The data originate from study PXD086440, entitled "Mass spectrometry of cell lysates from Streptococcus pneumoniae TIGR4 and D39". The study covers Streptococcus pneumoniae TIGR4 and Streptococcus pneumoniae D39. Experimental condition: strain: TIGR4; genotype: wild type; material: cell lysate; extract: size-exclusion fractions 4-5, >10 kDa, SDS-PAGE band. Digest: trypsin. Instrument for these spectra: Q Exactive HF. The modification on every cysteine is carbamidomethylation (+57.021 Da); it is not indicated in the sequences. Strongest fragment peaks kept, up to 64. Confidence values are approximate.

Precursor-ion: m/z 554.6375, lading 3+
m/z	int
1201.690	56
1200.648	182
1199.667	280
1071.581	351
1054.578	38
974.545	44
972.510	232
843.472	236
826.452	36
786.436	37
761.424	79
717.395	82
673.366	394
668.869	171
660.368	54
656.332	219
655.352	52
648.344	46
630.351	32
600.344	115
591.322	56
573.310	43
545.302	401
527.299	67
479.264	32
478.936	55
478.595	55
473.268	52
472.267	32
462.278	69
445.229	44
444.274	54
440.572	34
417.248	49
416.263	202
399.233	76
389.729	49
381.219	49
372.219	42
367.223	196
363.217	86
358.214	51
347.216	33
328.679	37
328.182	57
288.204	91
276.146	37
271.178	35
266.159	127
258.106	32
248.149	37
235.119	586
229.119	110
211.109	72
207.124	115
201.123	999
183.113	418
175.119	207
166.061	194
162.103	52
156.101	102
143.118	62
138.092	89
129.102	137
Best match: EVPHKVEGLQEQLR (prob. 99%)
Mods: none | Monoisotopic mass: 1660.8897 Da | Error: +0.6 ppm | Explained intensity: 68% | Bonds covered: 12 of 13 | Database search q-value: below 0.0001 | Source protein: Alanine--tRNA ligase (alaS, Q04JW5) | Taxon: Streptococcus pneumoniae | Observed mass: 1660.891 Da | Residues whose order the peaks leave open: E1-V2
Marked peaks:
175.119: y(1)
288.204: y(2)
416.263: y(3)
545.302: y(4)
673.366: y(5)
786.436: y(6)
843.472: y(7)
972.510: y(8)
1071.581: y(9)
1199.667: y(10)
600.344: y(10)(2+)
668.869: y(11)(2+)
717.395: y(12)(2+)
229.119: b(2)
591.322: b(5)
271.178: y(2)-NH3
399.233: y(3)-NH3
527.299: y(4)-H2O
655.352: y(5)-H2O
656.332: y(5)-NH3
328.182: y(5)-H2O(2+)
826.452: y(7)-NH3
660.368: y(11)-NH3(2+)
211.109: b(2)-H2O
573.310: b(5)-H2O
201.123: a(2)
207.124: internal-PH-CO
235.119: internal-PH
258.106: internal-QE
266.159: internal-HK
648.344: internal-PHKVEG